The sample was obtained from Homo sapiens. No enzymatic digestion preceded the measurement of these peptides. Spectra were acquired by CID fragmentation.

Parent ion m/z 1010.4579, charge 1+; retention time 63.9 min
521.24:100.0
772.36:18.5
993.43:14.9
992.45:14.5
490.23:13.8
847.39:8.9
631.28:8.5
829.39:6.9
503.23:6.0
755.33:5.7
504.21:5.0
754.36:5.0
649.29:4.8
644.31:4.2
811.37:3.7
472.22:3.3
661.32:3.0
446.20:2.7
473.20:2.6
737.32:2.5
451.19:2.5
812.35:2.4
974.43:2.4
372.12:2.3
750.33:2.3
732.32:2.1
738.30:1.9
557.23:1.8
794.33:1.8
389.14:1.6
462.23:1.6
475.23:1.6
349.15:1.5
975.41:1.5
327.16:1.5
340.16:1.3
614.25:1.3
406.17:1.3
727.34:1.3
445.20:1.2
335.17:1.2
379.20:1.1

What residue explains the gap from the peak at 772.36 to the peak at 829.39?
The gap is 57.03, which matches glycine (G), residue mass 57.02.

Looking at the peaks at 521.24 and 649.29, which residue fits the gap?
For a gap of 128.05, the match is glutamine (Q), with residue mass 128.06.

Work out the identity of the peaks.
521.24 [y5], 649.29 [y6], 847.39 [y8], 490.23 [b4], 644.31 [b6], 772.36 [b7], 829.39 [b8], 349.15 [y3-H2O], 406.17 [y4-H2O], 504.21 [y5-NH3], 732.32 [y7-H2O], 472.22 [b4-H2O], 473.20 [b4-NH3], 754.36 [b7-H2O], 755.33 [b7-NH3], 811.37 [b8-H2O], 812.35 [b8-NH3], 992.45 [precursor-H2O], 993.43 [precursor-NH3], 327.16 [int(PTQ)], 340.16 [int(PGQG)]

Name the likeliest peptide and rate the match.
YPTQPGQGY
Match probability: 99%

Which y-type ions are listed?
y5, y6 and y8.

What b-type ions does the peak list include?
b4, b6, b7 and b8.

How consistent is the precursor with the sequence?
We calculate m/z 1010.4578, so the error is +0.1 ppm.